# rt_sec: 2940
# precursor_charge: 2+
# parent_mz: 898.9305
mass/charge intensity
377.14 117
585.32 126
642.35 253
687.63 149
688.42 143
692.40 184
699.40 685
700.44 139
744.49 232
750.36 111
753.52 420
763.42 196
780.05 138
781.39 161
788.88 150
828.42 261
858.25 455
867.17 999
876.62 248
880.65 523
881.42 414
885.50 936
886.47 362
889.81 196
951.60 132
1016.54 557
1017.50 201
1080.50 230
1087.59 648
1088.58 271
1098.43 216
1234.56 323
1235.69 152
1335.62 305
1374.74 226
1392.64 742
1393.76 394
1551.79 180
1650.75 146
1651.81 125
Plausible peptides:
1. YGALGTM[Oxidation]AMGEGGPELVK [99%]
Backbone bonds with an ion: 14 of 17
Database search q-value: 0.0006
Observed mass: 1795.846 Da
Order not shown by the fragments: Y1-G2, P14-L16
Fragment annotation: y5 at 585.32; y6 at 642.35; y7 at 699.40; y8 at 828.42; y9 at 885.50; y10 at 1016.54; y11 at 1087.59; y12 at 1234.56; y13 at 1335.62; y14 at 1392.64; y15++ at 753.52; y16++ at 788.88; b8 at 781.39; b11 at 1098.43; b16 at 1551.79; b17 at 1650.75; y15-H2O++ at 744.49; y16-H2O++ at 780.05; b7-H2O at 692.40; b8-H2O at 763.42; b11-H2O at 1080.50; a4 at 377.14; precursor-H2O++ at 889.81; y7 iso1 at 700.44; y9 iso1 at 886.47; y10 iso1 at 1017.50; y11 iso1 at 1088.58; y12 iso1 at 1235.69; y14 iso1 at 1393.76; b17 iso1 at 1651.81

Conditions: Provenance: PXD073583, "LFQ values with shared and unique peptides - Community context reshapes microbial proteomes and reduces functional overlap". Conditions of this sample: medium: YCFA medium. The proteins had been digested by trypsin. Frag. method: CID. Low-resolution MS/MS; allow 0.5 m/z on fragment masses.